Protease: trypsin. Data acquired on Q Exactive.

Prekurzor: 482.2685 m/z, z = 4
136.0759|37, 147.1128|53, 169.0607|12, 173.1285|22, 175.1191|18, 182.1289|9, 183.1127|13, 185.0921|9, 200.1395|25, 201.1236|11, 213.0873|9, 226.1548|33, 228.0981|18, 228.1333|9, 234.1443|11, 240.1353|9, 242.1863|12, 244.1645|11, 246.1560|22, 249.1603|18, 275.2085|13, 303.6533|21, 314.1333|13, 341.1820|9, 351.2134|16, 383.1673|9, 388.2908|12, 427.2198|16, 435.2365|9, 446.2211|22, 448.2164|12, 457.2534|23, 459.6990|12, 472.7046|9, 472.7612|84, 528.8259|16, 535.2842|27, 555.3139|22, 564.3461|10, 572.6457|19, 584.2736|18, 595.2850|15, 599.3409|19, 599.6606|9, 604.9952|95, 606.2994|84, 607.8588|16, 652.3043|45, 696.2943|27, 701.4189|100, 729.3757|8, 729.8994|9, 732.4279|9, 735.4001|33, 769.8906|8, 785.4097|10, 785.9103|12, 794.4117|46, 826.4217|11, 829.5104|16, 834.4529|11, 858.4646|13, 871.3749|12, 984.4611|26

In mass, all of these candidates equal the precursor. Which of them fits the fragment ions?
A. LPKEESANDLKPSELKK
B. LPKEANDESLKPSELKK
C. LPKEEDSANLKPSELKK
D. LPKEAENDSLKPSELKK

The answer is LPKEEDSANLKPSELKK, option C.

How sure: 99%
Peak annotations: y1 147.1128, y2 275.2085, int(PSE) 314.1333, y6²⁺ 351.2134, y3 388.2908, int(PSEL) 427.2198, y9²⁺ 528.8259, int(PSELK) 555.3139, y10²⁺ 564.3461, y15³⁺ 572.6457, y11-NH3²⁺ 599.3409, y16³⁺ 604.9952, y11²⁺ 607.8588, y6 701.4189, y13²⁺ 729.8994, b14²⁺ 769.8906, y14-H2O²⁺ 785.4097, y14-NH3²⁺ 785.9103, y14²⁺ 794.4117, b15²⁺ 826.4217, y7 829.5104, y15²⁺ 858.4646, b9 984.4611
Likely also present: SHSAPSEVGFSDAR, charge 3, m/z 482.89; its peaks: y1 175.1191, y2 246.1560, b4 383.1673, y4 448.2164, y5 595.2850, y6 652.3043, b7 696.2943